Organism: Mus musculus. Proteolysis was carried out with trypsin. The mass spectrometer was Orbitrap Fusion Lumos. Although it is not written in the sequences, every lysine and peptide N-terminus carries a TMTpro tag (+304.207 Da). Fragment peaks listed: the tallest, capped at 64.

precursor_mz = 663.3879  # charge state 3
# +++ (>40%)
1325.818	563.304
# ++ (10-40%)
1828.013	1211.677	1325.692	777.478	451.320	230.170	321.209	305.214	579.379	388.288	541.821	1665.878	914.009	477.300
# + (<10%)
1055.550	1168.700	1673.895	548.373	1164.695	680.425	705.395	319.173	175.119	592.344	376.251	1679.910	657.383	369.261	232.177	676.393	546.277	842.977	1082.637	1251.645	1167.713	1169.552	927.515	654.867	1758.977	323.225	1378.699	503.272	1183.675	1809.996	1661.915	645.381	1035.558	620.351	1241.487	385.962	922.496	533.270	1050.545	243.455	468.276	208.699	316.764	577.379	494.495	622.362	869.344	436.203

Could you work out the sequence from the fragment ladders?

Neutral precursor mass: 1987.142 Da, from m/z 663.3879 at charge 3+.

y ladder (C-terminus first), start = water + proton (19.018):
y1 451.320: +432.302 = K(+304.21)
y2 579.379: +128.059 = Q
y3 680.425: +101.046 = T
y4 777.478: +97.053 = P
y6 1035.558: +258.080 = a mass that would fit E + E
y8 1251.645: +216.087 = a gap that could be C + L/I, or D + T, or E + S
The whole peptide (MH+) lies 736.50 above the last y ion, matching K(+304.21) with the terminal +304.21

b ladder, read from the N-terminal end, beginning with a proton (1.007):
b 1082.637: +1081.630 = a stretch that the mass alone does not identify
b 1211.677: +129.040 = E

Between the cleavages of b 1082.637 and y 1035.558, by the precursor mass: 129.04 = E

What the steps support is K{216.087}EEPTQK; they leave the rest open.

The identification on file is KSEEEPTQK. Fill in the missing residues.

216.087 = SE (calculated 216.075)
Peptide mass: 1987.141 Da (calculated).

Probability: 99%
Peak identities:
305.21	tag ion
369.26	b1^2
451.32	y1
477.30	b3^2
541.82	b4^2
579.38	y2
654.87	b6^2
657.38	parent-H2O^3
680.43	y3
705.40	b7^2
777.48	y4
1035.56	y6
1082.64	b4
1183.68	a5
1211.68	b5
1251.65	y8